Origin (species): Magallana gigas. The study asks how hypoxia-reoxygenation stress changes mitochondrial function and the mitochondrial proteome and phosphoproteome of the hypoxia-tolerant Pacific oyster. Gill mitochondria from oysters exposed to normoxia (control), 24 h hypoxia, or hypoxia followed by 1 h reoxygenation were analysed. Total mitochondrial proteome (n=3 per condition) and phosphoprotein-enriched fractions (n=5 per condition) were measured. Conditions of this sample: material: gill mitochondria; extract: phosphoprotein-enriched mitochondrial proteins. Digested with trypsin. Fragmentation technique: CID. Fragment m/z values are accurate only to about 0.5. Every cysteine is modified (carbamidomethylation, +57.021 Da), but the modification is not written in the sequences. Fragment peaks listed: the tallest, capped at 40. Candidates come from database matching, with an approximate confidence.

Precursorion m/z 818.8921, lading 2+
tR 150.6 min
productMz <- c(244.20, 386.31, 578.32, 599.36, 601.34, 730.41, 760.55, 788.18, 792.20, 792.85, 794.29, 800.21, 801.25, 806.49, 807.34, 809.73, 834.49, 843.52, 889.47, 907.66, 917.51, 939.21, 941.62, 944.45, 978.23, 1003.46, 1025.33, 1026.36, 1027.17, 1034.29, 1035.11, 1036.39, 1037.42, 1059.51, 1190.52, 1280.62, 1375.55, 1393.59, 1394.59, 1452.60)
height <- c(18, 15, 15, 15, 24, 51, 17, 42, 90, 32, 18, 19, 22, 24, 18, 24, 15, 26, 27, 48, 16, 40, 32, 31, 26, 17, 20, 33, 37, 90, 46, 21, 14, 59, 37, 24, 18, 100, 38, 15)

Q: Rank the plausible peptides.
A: AIDFMDTLEEDIPK, high

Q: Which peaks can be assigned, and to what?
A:
mz,ion
244.20,y2
578.32,b5
601.34,y5
730.41,y6
794.29,b7
809.73,p-H2O++
843.52,y7
889.47,b8-H2O
944.45,y8
1036.39,b9
1037.42,b9 iso1
1059.51,y9
1190.52,y10
1280.62,b11
1375.55,b12-H2O
1393.59,b12
1394.59,b12 iso1
1452.60,y12

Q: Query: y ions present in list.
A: y2, y5, y6, y7, y8, y9, y10 and y12.